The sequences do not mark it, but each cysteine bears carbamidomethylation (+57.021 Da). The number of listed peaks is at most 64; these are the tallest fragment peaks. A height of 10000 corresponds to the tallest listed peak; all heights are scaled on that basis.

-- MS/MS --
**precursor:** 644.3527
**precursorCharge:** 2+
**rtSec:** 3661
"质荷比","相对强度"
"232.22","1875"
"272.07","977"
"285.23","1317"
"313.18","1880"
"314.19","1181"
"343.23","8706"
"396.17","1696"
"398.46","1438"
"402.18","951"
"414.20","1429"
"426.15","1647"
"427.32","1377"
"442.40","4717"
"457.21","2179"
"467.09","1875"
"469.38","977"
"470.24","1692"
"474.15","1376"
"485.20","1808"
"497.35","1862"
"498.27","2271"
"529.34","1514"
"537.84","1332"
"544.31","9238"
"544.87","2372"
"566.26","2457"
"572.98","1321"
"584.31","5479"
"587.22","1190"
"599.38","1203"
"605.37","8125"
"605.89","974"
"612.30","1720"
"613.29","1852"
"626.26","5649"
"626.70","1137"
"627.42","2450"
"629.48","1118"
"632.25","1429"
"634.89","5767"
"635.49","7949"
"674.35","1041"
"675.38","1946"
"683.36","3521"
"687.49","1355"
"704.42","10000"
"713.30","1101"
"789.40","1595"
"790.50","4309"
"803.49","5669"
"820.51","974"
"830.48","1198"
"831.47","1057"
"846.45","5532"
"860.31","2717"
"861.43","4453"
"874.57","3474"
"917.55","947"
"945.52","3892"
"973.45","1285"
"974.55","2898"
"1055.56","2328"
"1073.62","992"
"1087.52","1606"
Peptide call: EAAAAAVVYVPAR
ID confidence: firm, 99%
PTMs: none; Elemental formula: C58H94N16O17; Cleavages seen: 9 of 12; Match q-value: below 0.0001; Protein: Cell division cycle 5-like protein (AB1Y20_020707, A0AB34K070); Residues: 643-655; Measured neutral mass: 1286.691 Da; Order not fixed by the main ion series: E1-A2, P11-R13
Peak labels: 272.07 -> b3+ | 343.23 -> y3+ | 396.17 -> b5-H2O+ | 414.20 -> b5+ | 442.40 -> y4+ | 457.21 -> a6+ | 485.20 -> b6+ | 544.31 -> y11++ | 566.26 -> b7-H2O+ | 584.31 -> b7+ | 605.37 -> y5+ | 635.49 -> parent-H2O++ | 683.36 -> b8+ | 704.42 -> y6+ | 803.49 -> y7+ | 846.45 -> b9+ | 874.57 -> y8+ | 917.55 -> a10+ | 945.52 -> y9+ | 1087.52 -> y11+

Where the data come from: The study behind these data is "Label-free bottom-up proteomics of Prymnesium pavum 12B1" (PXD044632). The biological material was derived from Prymnesium parvum. Conditions of this sample: strain: 12B1; material: lyophilized cell pellet; extract: tryptic peptides (urea/SDS lysate). The peptides result from digestion with trypsin. Spectra were recorded on Orbitrap Fusion using CID fragmentation. Fragment m/z values are accurate only to about 0.5.